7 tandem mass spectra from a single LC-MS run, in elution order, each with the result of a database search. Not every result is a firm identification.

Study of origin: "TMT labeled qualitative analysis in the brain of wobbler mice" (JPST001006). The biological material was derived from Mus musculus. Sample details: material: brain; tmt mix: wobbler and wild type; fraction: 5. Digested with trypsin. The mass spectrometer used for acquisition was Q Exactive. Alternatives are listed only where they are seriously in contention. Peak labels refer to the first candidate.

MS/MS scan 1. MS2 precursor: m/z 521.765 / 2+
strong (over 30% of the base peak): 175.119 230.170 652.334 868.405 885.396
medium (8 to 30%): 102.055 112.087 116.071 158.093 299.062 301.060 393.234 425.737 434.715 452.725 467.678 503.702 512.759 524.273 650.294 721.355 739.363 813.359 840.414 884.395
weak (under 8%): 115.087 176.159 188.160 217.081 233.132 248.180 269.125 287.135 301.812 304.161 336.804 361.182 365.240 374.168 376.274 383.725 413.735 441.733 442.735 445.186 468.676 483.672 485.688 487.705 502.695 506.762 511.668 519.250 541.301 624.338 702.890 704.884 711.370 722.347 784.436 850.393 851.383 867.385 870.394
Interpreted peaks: no assignments
Rank 1: no reliable match
Neutral mass: 1041.515 Da

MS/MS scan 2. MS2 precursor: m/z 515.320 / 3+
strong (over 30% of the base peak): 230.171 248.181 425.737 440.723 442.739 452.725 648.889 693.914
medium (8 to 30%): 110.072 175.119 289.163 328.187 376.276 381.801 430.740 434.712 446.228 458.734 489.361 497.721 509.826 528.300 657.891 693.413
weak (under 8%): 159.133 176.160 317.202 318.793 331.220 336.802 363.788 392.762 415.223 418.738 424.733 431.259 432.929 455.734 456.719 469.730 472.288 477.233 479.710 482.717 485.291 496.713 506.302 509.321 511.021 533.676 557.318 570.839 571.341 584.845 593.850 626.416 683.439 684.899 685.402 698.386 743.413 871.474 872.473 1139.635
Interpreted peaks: no assignments
Rank 1: none found
Neutral mass: 1542.938 Da

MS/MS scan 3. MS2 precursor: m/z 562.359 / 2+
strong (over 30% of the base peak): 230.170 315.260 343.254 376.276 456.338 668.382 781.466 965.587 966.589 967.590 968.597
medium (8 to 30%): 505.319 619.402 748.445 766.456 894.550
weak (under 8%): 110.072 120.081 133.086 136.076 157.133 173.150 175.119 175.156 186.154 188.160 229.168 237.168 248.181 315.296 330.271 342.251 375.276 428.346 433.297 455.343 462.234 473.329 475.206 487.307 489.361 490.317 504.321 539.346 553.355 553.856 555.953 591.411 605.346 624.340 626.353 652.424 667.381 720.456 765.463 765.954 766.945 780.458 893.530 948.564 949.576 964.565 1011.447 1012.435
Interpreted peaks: no assignments
Rank 1: unidentified
Neutral mass: 1122.703 Da

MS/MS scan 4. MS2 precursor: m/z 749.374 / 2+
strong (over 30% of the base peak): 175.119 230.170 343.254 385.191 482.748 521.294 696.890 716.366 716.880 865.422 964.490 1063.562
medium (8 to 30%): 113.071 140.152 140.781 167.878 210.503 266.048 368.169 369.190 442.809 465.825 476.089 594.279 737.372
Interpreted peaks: no assignments
Rank 1: unassigned
Neutral mass: 1496.733 Da

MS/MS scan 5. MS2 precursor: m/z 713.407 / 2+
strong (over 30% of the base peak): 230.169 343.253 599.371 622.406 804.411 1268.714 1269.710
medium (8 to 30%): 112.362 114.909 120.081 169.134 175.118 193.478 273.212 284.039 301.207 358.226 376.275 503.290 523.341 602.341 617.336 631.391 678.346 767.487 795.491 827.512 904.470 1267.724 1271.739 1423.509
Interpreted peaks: 376.275 y1 +K[+229.1629], 523.341 y2 +F, 622.406 y3 +V, 343.253 b1 +[+229.1629]-L, 503.290 b2 +C[+57.0215], 602.341 b3 +V, 804.411 b5 +SD, 120.081 F immonium, 230.169 intact tag
Rank 1: [+229.1629]-LC[+57.0215]VSDVFK[+229.1629], 0.85
Calculated mass: 1424.8103 Da
Intensity explained: 43%
Organism: Mus musculus
Neutral mass: 1424.799 Da

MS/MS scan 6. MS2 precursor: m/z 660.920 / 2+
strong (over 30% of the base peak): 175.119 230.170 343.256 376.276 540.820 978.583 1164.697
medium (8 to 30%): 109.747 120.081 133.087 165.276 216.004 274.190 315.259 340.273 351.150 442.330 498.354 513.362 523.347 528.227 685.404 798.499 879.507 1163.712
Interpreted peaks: 376.276 y1 +K[+229.1629], 523.347 y2 +F, 879.507 y5 +NEL, 978.583 y6 +V, 343.256 b1 +[+229.1629]-I, 442.330 b2 +V, 685.404 b4 +NE, 798.499 b5 +L, 315.259 a1, 120.081 F immonium, 230.170 intact tag
Rank 1: [+229.1629]-IVNELFK[+229.1629], 0.80
Neutral mass: 1319.825 Da

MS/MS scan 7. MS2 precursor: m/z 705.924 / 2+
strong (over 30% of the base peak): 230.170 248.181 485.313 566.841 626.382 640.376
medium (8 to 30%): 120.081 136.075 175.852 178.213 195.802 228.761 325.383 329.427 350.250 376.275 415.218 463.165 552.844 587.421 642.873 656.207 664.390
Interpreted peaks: no assignments
Rank 1: unknown
Neutral mass: 1409.833 Da